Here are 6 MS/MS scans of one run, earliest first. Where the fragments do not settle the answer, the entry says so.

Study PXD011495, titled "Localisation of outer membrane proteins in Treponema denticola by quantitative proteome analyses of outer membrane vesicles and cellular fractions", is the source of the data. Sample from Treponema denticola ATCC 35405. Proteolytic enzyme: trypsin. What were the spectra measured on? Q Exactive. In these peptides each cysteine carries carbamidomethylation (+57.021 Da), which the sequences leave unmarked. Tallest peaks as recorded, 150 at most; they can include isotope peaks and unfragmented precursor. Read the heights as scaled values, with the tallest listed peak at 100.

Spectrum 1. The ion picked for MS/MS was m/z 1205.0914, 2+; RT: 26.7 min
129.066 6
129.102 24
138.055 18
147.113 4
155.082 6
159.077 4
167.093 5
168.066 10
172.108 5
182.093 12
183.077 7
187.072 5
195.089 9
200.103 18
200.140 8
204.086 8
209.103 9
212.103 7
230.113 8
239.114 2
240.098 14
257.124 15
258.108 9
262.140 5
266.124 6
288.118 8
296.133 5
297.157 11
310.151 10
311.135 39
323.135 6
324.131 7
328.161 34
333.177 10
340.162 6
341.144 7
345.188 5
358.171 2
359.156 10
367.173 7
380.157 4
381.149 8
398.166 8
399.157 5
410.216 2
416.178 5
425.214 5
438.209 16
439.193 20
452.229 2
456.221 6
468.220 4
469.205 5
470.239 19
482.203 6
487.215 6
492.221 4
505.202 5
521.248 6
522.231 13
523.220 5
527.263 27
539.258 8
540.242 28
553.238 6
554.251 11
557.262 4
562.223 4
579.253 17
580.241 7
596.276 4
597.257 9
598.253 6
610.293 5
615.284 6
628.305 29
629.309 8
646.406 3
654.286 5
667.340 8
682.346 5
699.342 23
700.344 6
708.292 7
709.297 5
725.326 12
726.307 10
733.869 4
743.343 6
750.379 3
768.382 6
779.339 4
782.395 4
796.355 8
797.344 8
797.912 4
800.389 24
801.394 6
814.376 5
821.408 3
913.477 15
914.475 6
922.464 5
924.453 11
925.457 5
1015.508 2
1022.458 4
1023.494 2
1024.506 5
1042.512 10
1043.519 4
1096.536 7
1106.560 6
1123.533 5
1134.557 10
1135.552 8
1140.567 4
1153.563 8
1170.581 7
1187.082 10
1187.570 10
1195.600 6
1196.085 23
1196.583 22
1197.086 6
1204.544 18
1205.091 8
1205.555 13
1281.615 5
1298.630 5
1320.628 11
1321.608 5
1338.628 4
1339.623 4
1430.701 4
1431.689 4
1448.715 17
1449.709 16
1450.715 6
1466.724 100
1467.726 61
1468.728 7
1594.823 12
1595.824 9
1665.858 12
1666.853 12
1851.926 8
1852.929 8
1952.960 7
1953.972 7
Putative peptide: QAQQTGEAKPAQQELTATGHADK as its M+1 isotope (confident, 99%)
Mods: none
Monoisotopic mass: 2407.1728 Da
Neutral mass: 2408.168 Da (M+1 peak)
Order not shown by the fragments: G6-E7, P10-A11
Fragment annotation:
129.10: y1-H2O
147.11: y1
159.08: internal TG
167.09: internal GH-CO
172.11: a2
182.09: b2-H2O
183.08: b2-NH3
187.07: internal GE
195.09: internal GH
200.10: b2
200.14: internal AK
209.10: internal HA
212.10: internal QT-H2O
230.11: internal QT
240.10: internal QE-H2O
257.12: internal QQ
258.11: internal QE
262.14: y2
266.12: internal GHA
288.12: internal TGE
296.13: internal TGH
297.16: internal PAQ
310.15: b3-H2O
311.14: b3-NH3
324.13: internal HAD
328.16: b3
333.18: y3
340.16: internal QQT-H2O
358.17: internal QQT
359.16: internal TGEA
367.17: internal ATGH
381.15: internal GHAD
416.18: internal QTGE
425.21: internal PAQQ
438.21: b4-H2O
439.19: b4-NH3
452.23: y4-H2O
456.22: b4
470.24: y4
527.26: y5
539.26: b5-H2O
540.24: b5-NH3
557.26: b5
596.28: b6-H2O
597.26: b6-NH3
610.29: y6-H2O
628.31: y6
629.31: y6 isotope
667.34: internal PAQQEL
699.34: y7
700.34: y7 isotope
725.33: b7-H2O
726.31: b7-NH3
733.87: y14++
743.34: b7
796.36: b8-H2O
797.34: b8-NH3
797.91: y15++
800.39: y8
801.39: y8 isotope
814.38: b8
913.48: y9
914.48: y9 isotope
924.45: b9-H2O
925.46: b9-H2O isotope
1024.51: y10-H2O
1042.51: y10
1043.52: y10 isotope
1096.54: y21-NH3++
1140.57: y22++
1153.56: y11-NH3
1170.58: y11
1195.60: p-H2O++
1196.09: p-NH3++
1196.58: p-NH3++ isotope
1197.09: p-NH3++ 2nd isotope
1281.62: y12-NH3
1298.63: y12
1448.72: y14-H2O
1449.71: y14-H2O isotope
1450.72: y14-H2O 2nd isotope
1466.72: y14
1467.73: y14 isotope
1468.73: y14 2nd isotope
1594.82: y15
1595.82: y15 isotope
1665.86: y16
1666.85: y16 isotope
1851.93: y18
1852.93: y18 isotope
1952.96: y19
1953.97: y19 isotope

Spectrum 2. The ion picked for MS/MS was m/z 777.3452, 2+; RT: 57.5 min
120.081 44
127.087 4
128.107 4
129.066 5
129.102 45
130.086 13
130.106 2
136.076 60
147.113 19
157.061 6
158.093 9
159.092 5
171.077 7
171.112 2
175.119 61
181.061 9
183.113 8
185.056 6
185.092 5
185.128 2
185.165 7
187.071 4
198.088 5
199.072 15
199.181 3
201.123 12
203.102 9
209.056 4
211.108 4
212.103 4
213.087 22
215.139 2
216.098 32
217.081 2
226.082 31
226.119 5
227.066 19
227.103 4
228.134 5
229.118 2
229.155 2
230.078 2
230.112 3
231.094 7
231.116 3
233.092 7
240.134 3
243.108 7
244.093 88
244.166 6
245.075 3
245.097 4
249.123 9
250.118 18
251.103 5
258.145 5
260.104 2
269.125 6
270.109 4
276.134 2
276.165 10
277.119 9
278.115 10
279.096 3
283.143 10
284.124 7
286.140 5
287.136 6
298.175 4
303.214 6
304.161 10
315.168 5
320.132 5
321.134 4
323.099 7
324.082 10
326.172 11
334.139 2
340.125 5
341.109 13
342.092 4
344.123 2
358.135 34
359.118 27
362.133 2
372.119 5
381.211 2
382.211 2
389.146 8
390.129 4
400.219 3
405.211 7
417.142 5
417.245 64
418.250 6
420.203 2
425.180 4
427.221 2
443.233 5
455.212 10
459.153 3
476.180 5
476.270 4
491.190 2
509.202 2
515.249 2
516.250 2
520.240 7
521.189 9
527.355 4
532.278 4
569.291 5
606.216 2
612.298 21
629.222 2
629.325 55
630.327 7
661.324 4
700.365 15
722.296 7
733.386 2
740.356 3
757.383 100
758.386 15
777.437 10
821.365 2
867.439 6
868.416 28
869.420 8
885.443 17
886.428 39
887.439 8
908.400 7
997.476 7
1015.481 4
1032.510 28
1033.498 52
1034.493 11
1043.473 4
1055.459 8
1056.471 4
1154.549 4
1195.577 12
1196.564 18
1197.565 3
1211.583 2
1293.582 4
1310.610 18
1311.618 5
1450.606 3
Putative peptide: NENYFQ(deam)GAPDIER (possible, 60%); NEN(deam)YFQGAPDIER (unlikely, 35%)
Neutral mass: 1552.676 Da
Fragment annotation (first sequence):
120.08: immonium F
129.07: internal GA
136.08: immonium Y
158.09: y1-NH3
175.12: y1
185.09: internal PD-CO
187.07: internal Q(deam)G
201.12: internal DI-CO
213.09: internal PD
216.10: a2
226.08: b2-H2O
226.12: internal GAP
227.07: b2-NH3
229.12: internal DI
244.09: b2
245.10: b2 isotope
249.12: internal FQ(deam)-CO
250.12: internal NY-CO
277.12: internal FQ(deam)
278.12: internal NY
284.12: internal APD
287.14: y2-NH3
304.16: y2
326.17: internal PDI
334.14: internal FQ(deam)G
340.13: b3-H2O
341.11: b3-NH3
358.14: b3
400.22: y3-NH3
417.25: y3
418.25: y3 isotope
425.18: internal NYF
455.21: internal PDIE
515.25: y4-NH3
532.28: y4
612.30: y5-NH3
629.33: y5
630.33: y5 isotope
700.37: y6
740.36: y7-NH3
757.38: y7
758.39: y7 isotope
868.42: y8-H2O
869.42: y8-H2O isotope
886.43: y8
887.44: y8 isotope
1015.48: y9-H2O
1033.50: y9
1034.49: y9 isotope
1196.56: y10
1197.57: y10 isotope
1293.58: y11-NH3
1310.61: y11
1311.62: y11 isotope

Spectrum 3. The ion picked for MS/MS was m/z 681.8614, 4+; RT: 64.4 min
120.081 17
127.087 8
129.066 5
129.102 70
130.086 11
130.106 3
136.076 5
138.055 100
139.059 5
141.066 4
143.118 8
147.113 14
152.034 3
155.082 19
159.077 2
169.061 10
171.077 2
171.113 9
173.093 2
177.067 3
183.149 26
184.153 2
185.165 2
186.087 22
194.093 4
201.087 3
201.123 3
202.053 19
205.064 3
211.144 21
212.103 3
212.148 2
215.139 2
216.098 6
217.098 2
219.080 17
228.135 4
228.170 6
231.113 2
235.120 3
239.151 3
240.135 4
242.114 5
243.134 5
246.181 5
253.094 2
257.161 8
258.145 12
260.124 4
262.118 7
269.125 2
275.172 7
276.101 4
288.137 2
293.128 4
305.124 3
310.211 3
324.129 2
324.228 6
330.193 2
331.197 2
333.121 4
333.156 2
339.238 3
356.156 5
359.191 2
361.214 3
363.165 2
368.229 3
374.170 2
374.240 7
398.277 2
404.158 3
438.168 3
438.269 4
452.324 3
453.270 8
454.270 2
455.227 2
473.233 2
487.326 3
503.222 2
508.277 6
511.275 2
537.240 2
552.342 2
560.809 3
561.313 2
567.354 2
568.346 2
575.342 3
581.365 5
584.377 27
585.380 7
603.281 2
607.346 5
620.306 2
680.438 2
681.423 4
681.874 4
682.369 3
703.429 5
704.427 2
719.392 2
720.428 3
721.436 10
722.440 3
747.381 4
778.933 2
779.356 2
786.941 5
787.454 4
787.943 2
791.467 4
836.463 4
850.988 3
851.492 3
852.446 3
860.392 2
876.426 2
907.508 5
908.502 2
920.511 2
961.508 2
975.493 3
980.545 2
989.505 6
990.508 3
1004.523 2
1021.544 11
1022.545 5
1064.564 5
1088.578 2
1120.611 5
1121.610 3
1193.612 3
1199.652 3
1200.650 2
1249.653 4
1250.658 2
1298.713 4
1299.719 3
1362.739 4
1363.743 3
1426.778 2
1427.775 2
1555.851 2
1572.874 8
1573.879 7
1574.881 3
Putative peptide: AM(ox)GQFNTSAVKPILEVNADHPLVQK as its M+1 isotope (confident, 98%)
Mods: oxidation on M2
Monoisotopic mass: 2722.4112 Da
Neutral mass: 2723.416 Da (M+1 peak)
Order not shown by the fragments: A1-M2, F5-V10, P12-I13
Fragment annotation:
120.08: immonium F
129.10: y1-H2O
130.09: y1-NH3
130.11: y1-H2O isotope
147.11: y1
155.08: b2-CH4SO
212.10: b3-CH4SO
219.08: b2
242.11: internal TSA-H2O
257.16: y2-H2O
258.15: y2-NH3
260.12: internal TSA
275.17: y2
276.10: b3
310.21: internal PLV
324.13: internal ADH
324.23: internal PIL
333.12: internal M(ox)GQ
333.16: internal GQF
339.24: internal KPI
359.19: internal TSAV
363.17: internal FNT
374.17: internal NTSA
374.24: y3
404.16: b4
438.27: internal PLVQ
452.32: internal KPIL
453.27: internal PILE
454.27: internal PILE isotope
487.33: y4
511.28: y9++
552.34: internal PILEV
560.81: y10++
561.31: y10++ isotope
567.35: y5-NH3
584.38: y5
585.38: y5 isotope
721.44: y6
722.44: y6 isotope
786.94: y14++
836.46: y7
850.99: y15++
851.49: y15++ isotope
860.39: b9-CH4SO
907.51: y8
1004.52: y9-NH3
1021.54: y9
1022.55: y9 isotope
1120.61: y10
1121.61: y10 isotope
1249.65: y11
1250.66: y11 isotope
1362.74: y12
1363.74: y12 isotope
1555.85: y14-NH3
1572.87: y14
1573.88: y14 isotope
1574.88: y14 2nd isotope

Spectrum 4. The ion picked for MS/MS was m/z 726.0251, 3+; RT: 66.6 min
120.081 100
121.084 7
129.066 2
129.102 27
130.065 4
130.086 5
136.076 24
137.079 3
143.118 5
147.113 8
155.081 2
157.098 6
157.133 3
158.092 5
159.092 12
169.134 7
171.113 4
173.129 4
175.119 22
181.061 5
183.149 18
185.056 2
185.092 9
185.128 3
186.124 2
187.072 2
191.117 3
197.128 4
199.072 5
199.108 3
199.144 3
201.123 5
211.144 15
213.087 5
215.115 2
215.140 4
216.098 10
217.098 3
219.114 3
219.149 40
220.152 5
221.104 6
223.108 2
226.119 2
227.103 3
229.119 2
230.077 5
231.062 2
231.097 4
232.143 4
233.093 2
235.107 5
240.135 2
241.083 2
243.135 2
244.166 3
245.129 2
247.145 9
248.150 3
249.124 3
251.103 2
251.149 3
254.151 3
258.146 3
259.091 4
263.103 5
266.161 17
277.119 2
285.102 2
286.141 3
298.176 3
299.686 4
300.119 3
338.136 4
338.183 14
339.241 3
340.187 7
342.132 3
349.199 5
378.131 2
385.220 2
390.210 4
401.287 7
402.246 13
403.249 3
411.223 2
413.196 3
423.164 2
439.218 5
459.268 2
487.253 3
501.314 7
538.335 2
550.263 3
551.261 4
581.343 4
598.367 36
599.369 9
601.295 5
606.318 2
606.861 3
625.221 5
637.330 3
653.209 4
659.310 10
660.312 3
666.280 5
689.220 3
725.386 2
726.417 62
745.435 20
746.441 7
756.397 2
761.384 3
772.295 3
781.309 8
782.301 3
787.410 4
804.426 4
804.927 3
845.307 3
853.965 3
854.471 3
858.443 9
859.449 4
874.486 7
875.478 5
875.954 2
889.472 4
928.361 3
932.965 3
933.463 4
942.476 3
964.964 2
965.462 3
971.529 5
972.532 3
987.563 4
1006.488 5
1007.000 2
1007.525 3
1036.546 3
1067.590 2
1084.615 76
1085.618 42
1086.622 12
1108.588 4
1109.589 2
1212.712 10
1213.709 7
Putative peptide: VFDDSDM(ox)HKPLEFPVGLGR as its M+1 isotope (probable, 95%)
Mods: oxidation on M7
Monoisotopic mass: 2174.0466 Da
Neutral mass: 2175.053 Da (M+1 peak)
Order not shown by the fragments: V1-F2, D3-H8, G16-L17
Fragment annotation:
120.08: immonium F
121.08: immonium F isotope
129.10: internal VG-CO
143.12: internal GL-CO
157.10: internal VG
158.09: y1-NH3
169.13: internal PV-CO
171.11: internal GL
175.12: y1
183.15: internal PL-CO
197.13: internal PV
211.14: internal PL
215.12: y2-NH3
215.14: internal LE-CO
219.15: a2
220.15: a2 isotope
231.06: internal DD
232.14: y2
235.11: internal FD-CO
243.14: internal LE
245.13: internal FP
247.15: b2
248.15: b2 isotope
249.12: internal EF-CO
254.15: internal PVG
263.10: internal FD
266.16: internal HK
277.12: internal EF
285.10: internal M(ox)H
299.69: y6++
339.24: internal KPL
340.19: internal PLE
378.13: internal FDD
385.22: y4-NH3
402.25: y4
403.25: y4 isotope
413.20: internal M(ox)HK
487.25: internal PLEF
501.31: y5
581.34: y6-NH3
598.37: y6
599.37: y6 isotope
606.86: y11++
745.44: y7
746.44: y7 isotope
874.49: y8
932.97: y17-CH4SO++
933.46: y17-CH4SO++ isotope
964.96: y17++
965.46: y17++ isotope
987.56: y9
1067.59: y10-NH3
1084.62: y10
1085.62: y10 isotope
1086.62: y10 2nd isotope
1212.71: y11
1213.71: y11 isotope

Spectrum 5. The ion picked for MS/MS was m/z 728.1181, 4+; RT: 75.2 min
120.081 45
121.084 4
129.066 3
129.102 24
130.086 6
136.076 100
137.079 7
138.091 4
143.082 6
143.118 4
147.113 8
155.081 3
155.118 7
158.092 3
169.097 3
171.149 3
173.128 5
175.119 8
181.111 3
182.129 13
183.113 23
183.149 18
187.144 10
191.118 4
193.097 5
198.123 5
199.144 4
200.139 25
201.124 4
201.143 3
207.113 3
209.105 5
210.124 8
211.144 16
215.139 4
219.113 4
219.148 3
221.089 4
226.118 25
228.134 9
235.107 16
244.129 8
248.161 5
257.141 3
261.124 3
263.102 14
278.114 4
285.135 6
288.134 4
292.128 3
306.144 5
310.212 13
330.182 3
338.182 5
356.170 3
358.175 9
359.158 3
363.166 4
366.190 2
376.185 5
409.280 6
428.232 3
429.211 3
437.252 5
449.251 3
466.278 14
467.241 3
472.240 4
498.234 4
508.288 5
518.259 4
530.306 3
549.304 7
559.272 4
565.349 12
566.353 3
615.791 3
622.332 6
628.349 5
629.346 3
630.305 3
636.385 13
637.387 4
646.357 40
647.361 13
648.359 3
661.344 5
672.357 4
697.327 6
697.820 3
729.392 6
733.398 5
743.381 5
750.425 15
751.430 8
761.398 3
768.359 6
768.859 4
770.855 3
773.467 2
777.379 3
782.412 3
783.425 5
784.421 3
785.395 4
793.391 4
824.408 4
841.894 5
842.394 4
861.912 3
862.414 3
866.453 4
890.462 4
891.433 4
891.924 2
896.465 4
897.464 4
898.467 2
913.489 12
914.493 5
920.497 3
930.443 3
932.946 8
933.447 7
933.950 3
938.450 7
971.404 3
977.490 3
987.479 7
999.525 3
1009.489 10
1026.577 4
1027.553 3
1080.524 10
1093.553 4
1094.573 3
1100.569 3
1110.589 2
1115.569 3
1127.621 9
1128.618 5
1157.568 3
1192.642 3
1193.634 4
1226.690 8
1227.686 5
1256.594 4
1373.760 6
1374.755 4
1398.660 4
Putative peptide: AAYGYSDKDAATLAHFVTIYNAVYRK as its M+1 isotope (probable, 90%)
Mods: none
Monoisotopic mass: 2907.4555 Da
Neutral mass: 2908.443 Da (M+1 peak)
Order not shown by the fragments: Y5-D9, A10-A14, Y24-R25
Fragment annotation:
120.08: immonium F
121.08: immonium F isotope
129.10: y1-H2O
130.09: y1-NH3
136.08: immonium Y
137.08: immonium Y isotope
143.08: b2
147.11: y1
226.12: internal AAT-H2O
244.13: internal AAT
288.13: b3-H2O
292.13: internal AYG
306.14: b3
356.17: internal AHF
359.16: internal DKD
363.17: b4
449.25: y3-NH3
466.28: y3
565.35: y4
566.35: y4 isotope
636.39: y5
637.39: y5 isotope
733.40: y6-NH3
750.43: y6
751.43: y6 isotope
768.36: b15++
768.86: b15++ isotope
841.89: b16++
842.39: b16++ isotope
891.43: b17++
896.47: y7-NH3
897.46: y7-NH3 isotope
898.47: y7-NH3 2nd isotope
913.49: y7
914.49: y7 isotope
932.95: b18-H2O++
933.45: b18-H2O++ isotope
933.95: b18-H2O++ 2nd isotope
971.40: b9
1026.58: y8
1110.59: y9-NH3
1127.62: y9
1128.62: y9 isotope
1226.69: y10
1227.69: y10 isotope
1373.76: y11
1374.76: y11 isotope
1398.66: b14

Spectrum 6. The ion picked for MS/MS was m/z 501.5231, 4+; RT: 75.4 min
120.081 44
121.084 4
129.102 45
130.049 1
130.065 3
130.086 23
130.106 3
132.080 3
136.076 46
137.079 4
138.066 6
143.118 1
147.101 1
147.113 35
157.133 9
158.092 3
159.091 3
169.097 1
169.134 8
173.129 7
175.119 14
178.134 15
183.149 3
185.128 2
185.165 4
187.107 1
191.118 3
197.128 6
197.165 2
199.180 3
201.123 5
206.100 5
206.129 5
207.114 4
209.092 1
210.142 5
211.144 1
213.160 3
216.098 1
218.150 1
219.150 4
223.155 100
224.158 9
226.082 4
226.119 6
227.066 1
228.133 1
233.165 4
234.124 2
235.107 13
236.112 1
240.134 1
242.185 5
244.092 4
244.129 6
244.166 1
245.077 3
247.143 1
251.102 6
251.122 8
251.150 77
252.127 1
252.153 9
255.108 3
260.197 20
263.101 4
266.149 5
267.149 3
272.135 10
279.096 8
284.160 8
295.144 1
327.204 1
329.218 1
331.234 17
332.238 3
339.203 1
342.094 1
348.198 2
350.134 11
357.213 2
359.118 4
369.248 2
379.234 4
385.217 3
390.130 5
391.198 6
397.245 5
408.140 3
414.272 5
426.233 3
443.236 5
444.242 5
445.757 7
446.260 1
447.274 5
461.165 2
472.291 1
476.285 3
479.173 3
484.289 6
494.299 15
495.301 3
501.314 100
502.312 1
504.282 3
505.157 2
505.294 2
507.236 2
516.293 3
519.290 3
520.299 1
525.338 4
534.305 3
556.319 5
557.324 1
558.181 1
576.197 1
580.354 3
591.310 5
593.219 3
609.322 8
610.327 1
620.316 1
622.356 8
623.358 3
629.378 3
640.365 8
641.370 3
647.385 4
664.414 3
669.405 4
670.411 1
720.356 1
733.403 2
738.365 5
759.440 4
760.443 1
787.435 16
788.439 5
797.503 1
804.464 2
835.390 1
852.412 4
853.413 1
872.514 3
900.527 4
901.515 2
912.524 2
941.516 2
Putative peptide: HIPVSLKDFINEDYAIK as its M+1 isotope (confident, 99%)
Mods: none
Monoisotopic mass: 2001.0571 Da
Neutral mass: 2002.063 Da (M+1 peak)
Order not shown by the fragments: H1-I2, K7-D8
Fragment annotation:
120.08: immonium F
121.08: immonium F isotope
129.10: y1-H2O
130.09: y1-NH3
136.08: immonium Y
137.08: immonium Y isotope
147.11: y1
157.13: internal AI-CO
169.10: internal VS-H2O
169.13: internal PV-CO
173.13: internal SL-CO
183.15: internal IP-CO
185.13: internal AI
187.11: internal VS
197.13: internal PV
201.12: internal SL
207.11: internal YA-CO
211.14: internal IP
216.10: internal NE-CO
223.16: a2
224.16: a2 isotope
226.08: internal NE-H2O
227.07: internal ED-H2O
228.13: internal IN
235.11: internal YA
236.11: internal YA isotope
242.19: y2-H2O
244.09: internal NE
244.13: internal KD
245.08: internal ED
251.10: internal DY-CO
251.15: b2
252.15: b2 isotope
260.20: y2
263.10: internal DF
266.15: internal PVS-H2O
279.10: internal DY
284.16: internal PVS
329.22: internal SLK
331.23: y3
332.24: y3 isotope
348.20: b3
350.13: internal DYA
357.21: internal LKD
359.12: internal NED
379.23: b7-H2O++
390.13: internal EDY-H2O
391.20: internal KDF
397.25: internal IPVS
408.14: internal EDY
444.24: internal SLKD
445.76: b8++
446.26: b8++ isotope
447.27: b4
476.29: y4-H2O
479.17: internal EDYA
494.30: y4
495.30: y4 isotope
504.28: internal LKDF
516.29: b5-H2O
519.29: b9++
525.34: internal PVSLK
534.31: b5
591.31: y5-H2O
609.32: y5
610.33: y5 isotope
629.38: b6-H2O
640.37: internal PVSLKD
641.37: internal PVSLKD isotope
647.39: b6
720.36: y6-H2O
738.37: y6
835.39: y7-NH3
852.41: y7
853.41: y7 isotope